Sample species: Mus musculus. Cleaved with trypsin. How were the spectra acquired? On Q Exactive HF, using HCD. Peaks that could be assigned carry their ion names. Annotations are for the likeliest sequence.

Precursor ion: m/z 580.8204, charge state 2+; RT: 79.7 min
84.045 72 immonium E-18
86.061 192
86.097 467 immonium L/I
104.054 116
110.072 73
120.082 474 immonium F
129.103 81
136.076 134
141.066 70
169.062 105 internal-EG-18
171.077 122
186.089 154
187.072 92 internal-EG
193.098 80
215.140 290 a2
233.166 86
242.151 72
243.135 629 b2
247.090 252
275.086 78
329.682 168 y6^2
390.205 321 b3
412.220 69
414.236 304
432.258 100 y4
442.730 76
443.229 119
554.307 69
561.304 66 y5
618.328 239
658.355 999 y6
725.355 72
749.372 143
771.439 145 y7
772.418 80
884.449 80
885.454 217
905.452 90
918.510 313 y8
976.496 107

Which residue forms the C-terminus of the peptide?
Arginine (R)

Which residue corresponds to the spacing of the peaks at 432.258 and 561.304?
The gap is 129.046, which matches glutamate (E), residue mass 129.043.

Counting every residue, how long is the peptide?
Residue count: 10.

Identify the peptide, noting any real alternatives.
LEFLPEGSLR (firm)

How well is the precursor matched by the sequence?
Using the theoretical m/z of 580.8191, one obtains an error of +2.2 ppm.

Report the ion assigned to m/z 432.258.
m/z 432.258 is assigned as y4, that is, the last 4 residues (GSLR), charge 1+.

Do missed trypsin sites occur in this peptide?
No, none.

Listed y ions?
y4, y5, y6, y7 and y8.